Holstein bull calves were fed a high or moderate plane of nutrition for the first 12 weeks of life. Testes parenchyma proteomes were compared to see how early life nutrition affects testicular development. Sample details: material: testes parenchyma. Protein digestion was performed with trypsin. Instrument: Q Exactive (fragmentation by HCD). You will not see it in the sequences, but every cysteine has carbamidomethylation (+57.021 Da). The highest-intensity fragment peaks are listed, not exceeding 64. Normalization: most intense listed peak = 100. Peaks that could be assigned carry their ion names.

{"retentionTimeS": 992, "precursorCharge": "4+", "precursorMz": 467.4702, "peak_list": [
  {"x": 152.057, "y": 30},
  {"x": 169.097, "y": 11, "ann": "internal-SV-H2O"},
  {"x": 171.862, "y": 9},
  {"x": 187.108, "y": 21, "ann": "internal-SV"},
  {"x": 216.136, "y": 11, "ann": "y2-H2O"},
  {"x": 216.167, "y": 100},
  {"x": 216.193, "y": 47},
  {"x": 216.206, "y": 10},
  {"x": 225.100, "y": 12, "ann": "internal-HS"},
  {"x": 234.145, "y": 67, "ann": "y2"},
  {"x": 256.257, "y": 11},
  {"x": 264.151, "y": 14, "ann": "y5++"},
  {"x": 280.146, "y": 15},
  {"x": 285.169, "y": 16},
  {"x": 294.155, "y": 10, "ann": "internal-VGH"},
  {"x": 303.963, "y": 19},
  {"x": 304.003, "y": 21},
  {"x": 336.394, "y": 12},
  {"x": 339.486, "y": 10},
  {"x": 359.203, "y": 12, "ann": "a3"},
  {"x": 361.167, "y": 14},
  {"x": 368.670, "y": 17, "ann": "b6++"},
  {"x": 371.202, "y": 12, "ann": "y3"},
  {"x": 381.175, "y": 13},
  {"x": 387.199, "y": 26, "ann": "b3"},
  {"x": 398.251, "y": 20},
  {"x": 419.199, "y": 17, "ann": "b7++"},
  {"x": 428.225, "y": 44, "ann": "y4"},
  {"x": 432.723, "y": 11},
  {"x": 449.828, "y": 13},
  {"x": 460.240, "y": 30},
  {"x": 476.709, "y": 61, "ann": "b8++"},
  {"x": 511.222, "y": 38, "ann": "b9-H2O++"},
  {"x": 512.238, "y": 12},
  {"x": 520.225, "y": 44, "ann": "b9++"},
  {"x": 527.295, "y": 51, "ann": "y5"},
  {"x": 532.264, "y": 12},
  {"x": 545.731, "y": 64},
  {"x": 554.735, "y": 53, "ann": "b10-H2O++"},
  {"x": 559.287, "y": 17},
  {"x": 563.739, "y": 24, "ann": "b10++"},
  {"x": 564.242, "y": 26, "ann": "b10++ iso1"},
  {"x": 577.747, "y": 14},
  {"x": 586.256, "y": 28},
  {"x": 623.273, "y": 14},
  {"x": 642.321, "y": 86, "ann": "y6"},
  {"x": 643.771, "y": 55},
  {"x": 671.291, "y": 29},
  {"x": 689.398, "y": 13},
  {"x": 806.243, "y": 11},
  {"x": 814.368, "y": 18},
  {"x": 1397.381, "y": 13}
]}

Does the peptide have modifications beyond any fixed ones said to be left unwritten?
None.

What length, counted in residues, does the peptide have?
17 residues in total.

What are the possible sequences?
RTEPHDTDSSVDVGHSK
Assignment confidence: 99%

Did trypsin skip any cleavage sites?
Yes, 1; the enzyme did not cut after R1.